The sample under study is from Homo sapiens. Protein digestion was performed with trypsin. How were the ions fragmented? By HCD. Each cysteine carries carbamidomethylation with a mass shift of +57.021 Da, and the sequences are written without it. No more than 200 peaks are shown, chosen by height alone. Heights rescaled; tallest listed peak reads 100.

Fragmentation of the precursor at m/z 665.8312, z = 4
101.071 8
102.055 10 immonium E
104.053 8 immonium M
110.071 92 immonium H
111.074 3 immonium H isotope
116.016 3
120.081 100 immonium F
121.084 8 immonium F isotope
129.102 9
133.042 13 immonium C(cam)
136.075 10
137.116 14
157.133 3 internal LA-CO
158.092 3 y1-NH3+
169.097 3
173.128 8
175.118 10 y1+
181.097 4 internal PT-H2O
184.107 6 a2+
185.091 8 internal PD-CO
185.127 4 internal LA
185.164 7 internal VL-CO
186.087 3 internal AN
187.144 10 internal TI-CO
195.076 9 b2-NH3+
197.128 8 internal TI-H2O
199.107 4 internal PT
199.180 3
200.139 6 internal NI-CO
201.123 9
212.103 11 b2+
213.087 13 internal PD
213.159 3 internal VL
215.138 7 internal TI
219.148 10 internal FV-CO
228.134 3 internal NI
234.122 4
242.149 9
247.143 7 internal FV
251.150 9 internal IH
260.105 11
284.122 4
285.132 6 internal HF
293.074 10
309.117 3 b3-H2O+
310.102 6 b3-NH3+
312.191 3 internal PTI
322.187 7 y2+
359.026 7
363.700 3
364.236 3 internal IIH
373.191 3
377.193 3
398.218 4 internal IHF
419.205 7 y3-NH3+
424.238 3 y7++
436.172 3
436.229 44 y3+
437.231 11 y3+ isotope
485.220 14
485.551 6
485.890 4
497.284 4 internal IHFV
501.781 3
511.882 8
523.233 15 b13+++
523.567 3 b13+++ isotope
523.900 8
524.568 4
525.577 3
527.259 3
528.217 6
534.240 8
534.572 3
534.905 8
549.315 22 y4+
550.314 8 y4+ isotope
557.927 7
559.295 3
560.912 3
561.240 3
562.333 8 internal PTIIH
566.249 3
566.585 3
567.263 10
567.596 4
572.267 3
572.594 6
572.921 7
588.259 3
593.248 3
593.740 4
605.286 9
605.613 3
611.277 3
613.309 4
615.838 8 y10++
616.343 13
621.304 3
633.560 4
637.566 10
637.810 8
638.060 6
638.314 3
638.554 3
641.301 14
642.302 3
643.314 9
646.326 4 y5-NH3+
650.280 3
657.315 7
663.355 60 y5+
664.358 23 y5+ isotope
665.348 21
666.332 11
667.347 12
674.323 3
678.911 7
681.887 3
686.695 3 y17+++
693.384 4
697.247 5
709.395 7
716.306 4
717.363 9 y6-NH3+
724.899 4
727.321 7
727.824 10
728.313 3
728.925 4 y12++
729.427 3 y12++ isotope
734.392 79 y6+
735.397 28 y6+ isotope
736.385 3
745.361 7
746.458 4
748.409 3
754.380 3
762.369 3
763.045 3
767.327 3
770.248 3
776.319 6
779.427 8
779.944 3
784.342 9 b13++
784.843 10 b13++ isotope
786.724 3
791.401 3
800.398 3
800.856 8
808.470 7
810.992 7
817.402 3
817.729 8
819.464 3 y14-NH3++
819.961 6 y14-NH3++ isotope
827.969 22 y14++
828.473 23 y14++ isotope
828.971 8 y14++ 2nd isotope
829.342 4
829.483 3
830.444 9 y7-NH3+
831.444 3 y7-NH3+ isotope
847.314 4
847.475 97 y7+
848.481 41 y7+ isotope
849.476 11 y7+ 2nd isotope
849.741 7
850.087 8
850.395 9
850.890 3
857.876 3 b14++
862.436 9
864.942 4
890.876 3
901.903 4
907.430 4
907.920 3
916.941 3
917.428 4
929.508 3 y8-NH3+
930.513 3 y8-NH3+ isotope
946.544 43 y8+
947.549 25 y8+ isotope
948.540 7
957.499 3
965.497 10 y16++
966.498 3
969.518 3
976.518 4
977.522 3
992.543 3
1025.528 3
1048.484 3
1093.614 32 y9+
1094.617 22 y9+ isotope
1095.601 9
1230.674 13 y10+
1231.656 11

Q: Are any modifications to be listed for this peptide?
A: Yes, it is modified: oxidation on M4.

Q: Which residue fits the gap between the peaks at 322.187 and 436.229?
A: The residue mass of asparagine (N) is 114.043, which matches the gap of 114.042.

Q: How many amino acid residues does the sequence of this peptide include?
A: Number of residues: 22.

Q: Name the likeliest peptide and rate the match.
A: NPDM(+15.99)EKDCPTIIHFVLANINFR
How sure: 99%

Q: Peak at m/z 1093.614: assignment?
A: m/z 1093.614 is y9+: the last 9 residues (FVLANINFR), charge 1+.

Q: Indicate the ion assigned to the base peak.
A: m/z 120.081 represents immonium F, namely the immonium ion of phenylalanine.

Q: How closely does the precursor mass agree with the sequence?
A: The expected m/z is 665.8294, making the error +2.6 ppm.